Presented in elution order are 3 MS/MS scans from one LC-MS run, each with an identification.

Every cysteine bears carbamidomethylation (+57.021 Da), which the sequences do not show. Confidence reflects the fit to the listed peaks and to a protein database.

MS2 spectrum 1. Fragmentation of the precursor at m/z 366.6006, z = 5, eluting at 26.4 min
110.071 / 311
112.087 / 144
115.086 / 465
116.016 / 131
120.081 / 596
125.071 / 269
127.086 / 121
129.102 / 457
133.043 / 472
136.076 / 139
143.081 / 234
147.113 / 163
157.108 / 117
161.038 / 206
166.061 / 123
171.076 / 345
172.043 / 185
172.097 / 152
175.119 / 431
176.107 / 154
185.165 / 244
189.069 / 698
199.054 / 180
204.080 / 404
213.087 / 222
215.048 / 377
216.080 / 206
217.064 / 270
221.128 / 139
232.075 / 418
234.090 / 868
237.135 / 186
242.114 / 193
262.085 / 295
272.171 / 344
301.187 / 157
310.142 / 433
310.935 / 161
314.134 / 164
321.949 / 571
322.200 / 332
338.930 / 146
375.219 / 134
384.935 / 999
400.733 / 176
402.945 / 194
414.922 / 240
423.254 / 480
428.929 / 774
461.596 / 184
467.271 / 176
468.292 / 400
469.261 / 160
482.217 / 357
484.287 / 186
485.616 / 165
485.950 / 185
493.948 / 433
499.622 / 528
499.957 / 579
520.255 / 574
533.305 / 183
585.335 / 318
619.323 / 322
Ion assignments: 175.12 y1+ +R, 272.17 y2+ +P, 468.29 y4+ +PV, 428.93 y11+++, 467.27 y12+++ +D, 499.62 y13+++ +P, 533.31 y14+++ +T, 232.08 b2+ +AC, 157.11 y1-H2O+, 204.08 a2+, 112.09 immonium R-NH3, 133.04 immonium C(cam), 499.96 y13+++ 13C
Candidate: ACTPDGPRPRPRPVPR (confidence 90%)
Monoisotopic mass: 1827.9639 Da
Precursor error: +1.5 ppm
Order not shown by the fragments: A1-C2, G6-R12, P13-V14

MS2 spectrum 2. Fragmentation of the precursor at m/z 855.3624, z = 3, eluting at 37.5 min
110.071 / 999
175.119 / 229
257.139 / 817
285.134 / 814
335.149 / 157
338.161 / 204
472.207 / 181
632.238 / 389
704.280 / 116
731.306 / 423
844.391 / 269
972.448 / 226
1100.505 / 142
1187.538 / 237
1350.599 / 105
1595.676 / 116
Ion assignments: 175.12 y1+ +R, 335.15 y2+ +C, 472.21 y3+ +H, 632.24 y4+ +C, 731.31 y5+ +V, 844.39 y6+ +I, 972.45 y7+ +Q, 1100.51 y8+ +Q, 1187.54 y9+ +S, 1350.60 y10+ +Y, 285.13 b2+ +HF, 704.28 b6+, 338.16 b3-H2O+, 257.14 a2+, 110.07 immonium H
Candidate: HFATSCHQDEYSQQIVCHCR via the M+1 peak (confidence 90%)
Monoisotopic mass: 2562.0587 Da
Order not shown by the fragments: H1-F2, A3-C6, H7-E10

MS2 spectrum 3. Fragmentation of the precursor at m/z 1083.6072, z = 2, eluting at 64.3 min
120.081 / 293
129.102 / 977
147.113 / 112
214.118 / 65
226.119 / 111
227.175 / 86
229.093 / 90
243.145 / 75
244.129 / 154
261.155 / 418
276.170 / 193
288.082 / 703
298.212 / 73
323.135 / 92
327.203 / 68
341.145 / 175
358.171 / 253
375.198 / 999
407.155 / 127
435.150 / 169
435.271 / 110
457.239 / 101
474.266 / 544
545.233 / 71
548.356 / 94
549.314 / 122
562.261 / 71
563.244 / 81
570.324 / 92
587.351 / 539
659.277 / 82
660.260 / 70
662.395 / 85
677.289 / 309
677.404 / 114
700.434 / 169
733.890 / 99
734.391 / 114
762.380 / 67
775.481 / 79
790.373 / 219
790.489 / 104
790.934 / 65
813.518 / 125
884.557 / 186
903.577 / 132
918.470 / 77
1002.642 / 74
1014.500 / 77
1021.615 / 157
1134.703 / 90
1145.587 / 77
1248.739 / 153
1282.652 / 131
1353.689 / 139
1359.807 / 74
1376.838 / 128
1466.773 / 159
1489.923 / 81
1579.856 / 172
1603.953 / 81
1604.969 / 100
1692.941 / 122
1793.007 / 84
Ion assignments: 147.11 y1+ +K, 261.16 y2+ +N, 375.20 y3+ +N, 474.27 y4+ +V, 587.35 y5+ +L, 700.43 y6+ +I, 813.52 y7+ +L, 884.56 y8+ +A, 1021.62 y9+ +H, 1134.70 y10+ +L, 1248.74 y11+ +N, 1376.84 y12+ +K, 1489.92 y13+ +L, 1603.95 y14+ +N, 288.08 b3+ +DGD, 435.15 b4+ +F, 563.24 b5+ +K, 677.29 b6+ +N, 790.37 b7+ +L, 918.47 b8+ +K, 1145.59 b10+ +NL, 1282.65 b11+ +H, 1353.69 b12+ +A, 1466.77 b13+ +L, 733.89 b13++, 1579.86 b14+ +I, 1692.94 b15+ +L, 129.10 y1-H2O+, 243.15 y2-H2O+, 244.13 y2-NH3+, 358.17 y3-NH3+, 457.24 y4-NH3+, 570.32 y5-NH3+, 1359.81 y12-NH3+, 545.23 b5-H2O+, 659.28 b6-H2O+, 660.26 b6-NH3+, 1014.50 b9-H2O+, 407.16 a4+, 762.38 a7+, 214.12 int VN, 227.18 int LI, 229.09 int NN, 276.17 int FK, 298.21 int ALI, 327.20 int LVN, 435.27 int LHAL, 120.08 immonium F, 734.39 b13++ 13C, 1604.97 y14+ 13C
Candidate: DGDFKNLKNLHALILVNNK (confidence 99%)
Monoisotopic mass: 2165.1957 Da
Precursor error: +1.9 ppm
Order not shown by the fragments: D1-D3

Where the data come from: The sample analysed here came from Homo sapiens. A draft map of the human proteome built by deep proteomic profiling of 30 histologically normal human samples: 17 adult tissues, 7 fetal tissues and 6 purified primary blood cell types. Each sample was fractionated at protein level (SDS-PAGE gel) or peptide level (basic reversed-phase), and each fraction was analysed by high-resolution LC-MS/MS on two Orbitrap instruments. The sample: clinical group: histologically normal; time: adult; material: rectum; extract: basic reversed-phase peptide fractionation; method: basic reversed-phase fractionation, LTQ Orbitrap Elite; fraction: 04. Peptides were generated by digestion with trypsin. The data were collected using HCD fragmentation.